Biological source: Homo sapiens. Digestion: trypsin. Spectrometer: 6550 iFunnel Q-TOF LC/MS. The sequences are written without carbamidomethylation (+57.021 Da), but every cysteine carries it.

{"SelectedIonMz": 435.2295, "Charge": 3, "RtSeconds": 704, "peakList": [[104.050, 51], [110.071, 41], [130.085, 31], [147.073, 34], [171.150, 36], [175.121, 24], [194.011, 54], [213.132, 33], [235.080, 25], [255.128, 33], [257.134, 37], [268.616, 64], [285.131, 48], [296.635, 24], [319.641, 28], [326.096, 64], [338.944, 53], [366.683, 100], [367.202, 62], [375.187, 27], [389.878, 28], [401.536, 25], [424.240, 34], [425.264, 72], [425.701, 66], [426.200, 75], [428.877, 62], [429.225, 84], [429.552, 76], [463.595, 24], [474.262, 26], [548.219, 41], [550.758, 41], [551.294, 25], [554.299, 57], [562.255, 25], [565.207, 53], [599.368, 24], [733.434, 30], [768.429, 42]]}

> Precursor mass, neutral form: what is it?
Neutral mass: 1302.667 Da; formula: (m/z − 1.00728) × 3.

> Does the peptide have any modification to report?
Nope.

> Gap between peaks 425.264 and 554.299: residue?
Here the gap is 129.035, a match for glutamate (E) with its residue mass of 129.043.

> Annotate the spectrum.
ion	m/z
y1 +R	175.121
y3 +HL	425.264
y3^2	213.132
y4 +E	554.299
y6 +TL	768.429
b2 +HF	285.131
b4^2 +HN	268.616
b6-H2O^2	366.683
a2	257.134
precursor-H2O^3	429.225
precursor-NH3^3	429.552
Imm-H	110.071

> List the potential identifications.
HFHNTLEHLR
Assignment confidence: good, 90%
Could also be: -

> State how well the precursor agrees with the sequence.
Error in ppm: +6.5 (calculated m/z 435.2267).